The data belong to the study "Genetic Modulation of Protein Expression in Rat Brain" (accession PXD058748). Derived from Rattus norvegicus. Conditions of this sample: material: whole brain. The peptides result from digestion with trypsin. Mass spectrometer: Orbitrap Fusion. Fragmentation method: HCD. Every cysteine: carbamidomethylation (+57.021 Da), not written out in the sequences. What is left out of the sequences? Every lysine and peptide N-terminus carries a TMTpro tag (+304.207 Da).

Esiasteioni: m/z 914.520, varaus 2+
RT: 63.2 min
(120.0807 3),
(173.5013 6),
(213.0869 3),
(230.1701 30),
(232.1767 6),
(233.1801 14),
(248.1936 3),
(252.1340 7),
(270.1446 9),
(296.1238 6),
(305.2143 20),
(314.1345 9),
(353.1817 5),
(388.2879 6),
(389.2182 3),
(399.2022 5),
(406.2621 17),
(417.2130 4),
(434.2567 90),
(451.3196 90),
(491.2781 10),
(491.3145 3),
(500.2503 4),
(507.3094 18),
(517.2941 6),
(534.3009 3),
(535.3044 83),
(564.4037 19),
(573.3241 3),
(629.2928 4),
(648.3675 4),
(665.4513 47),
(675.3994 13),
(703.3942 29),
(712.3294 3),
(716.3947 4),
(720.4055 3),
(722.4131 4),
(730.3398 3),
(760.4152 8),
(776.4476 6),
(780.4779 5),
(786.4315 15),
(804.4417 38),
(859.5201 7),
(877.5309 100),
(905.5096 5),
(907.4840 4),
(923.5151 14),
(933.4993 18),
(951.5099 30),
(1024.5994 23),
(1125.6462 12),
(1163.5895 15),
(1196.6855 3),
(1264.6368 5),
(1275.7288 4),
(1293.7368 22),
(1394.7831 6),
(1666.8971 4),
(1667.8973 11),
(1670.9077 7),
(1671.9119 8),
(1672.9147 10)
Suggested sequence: ETPATFPDTIK (confidence 0.99)
Mods: only the fixed ones
Elemental formula: C71[13C]14H136N14[15N]4O25
Calculated monoisotopic mass: 1827.0275 Da
Bonds covered: 10 of 10
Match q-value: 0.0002
Species: Rattus norvegicus
Observed mass: 1827.025 Da
Peak labels:
(120.0807 3) = imm F,
(173.5013 6) = unassigned,
(213.0869 3) = int. PD,
(230.1701 30) = unassigned,
(232.1767 6) = unassigned,
(233.1801 14) = unassigned,
(248.1936 3) = unassigned,
(252.1340 7) = int. TPA-H2O,
(270.1446 9) = int. TPA,
(296.1238 6) = int. PDT-H2O,
(305.2143 20) = whole tag,
(314.1345 9) = int. PDT,
(353.1817 5) = unassigned,
(388.2879 6) = unassigned,
(389.2182 3) = unassigned,
(399.2022 5) = unassigned,
(406.2621 17) = a1,
(417.2130 4) = int. PATF,
(434.2567 90) = b1,
(451.3196 90) = y1,
(491.2781 10) = unassigned,
(491.3145 3) = unassigned,
(500.2503 4) = unassigned,
(507.3094 18) = a2,
(517.2941 6) = b2-H2O,
(534.3009 3) = unassigned,
(535.3044 83) = b2,
(564.4037 19) = y2,
(573.3241 3) = unassigned,
(629.2928 4) = int. PATFPD,
(648.3675 4) = unassigned,
(665.4513 47) = y3,
(675.3994 13) = a4,
(703.3942 29) = b4,
(712.3294 3) = unassigned,
(716.3947 4) = unassigned,
(720.4055 3) = unassigned,
(722.4131 4) = unassigned,
(730.3398 3) = unassigned,
(760.4152 8) = unassigned,
(776.4476 6) = a5,
(780.4779 5) = y4,
(786.4315 15) = b5-H2O,
(804.4417 38) = b5,
(859.5201 7) = y5-H2O,
(877.5309 100) = y5,
(905.5096 5) = p-H2O^2,
(907.4840 4) = unassigned,
(923.5151 14) = a6,
(933.4993 18) = b6-H2O,
(951.5099 30) = b6,
(1024.5994 23) = y6,
(1125.6462 12) = y7,
(1163.5895 15) = b8,
(1196.6855 3) = y8,
(1264.6368 5) = b9,
(1275.7288 4) = y9-H2O,
(1293.7368 22) = y9,
(1394.7831 6) = y10,
(1666.8971 4) = unassigned,
(1667.8973 11) = unassigned,
(1670.9077 7) = unassigned,
(1671.9119 8) = unassigned,
(1672.9147 10) = unassigned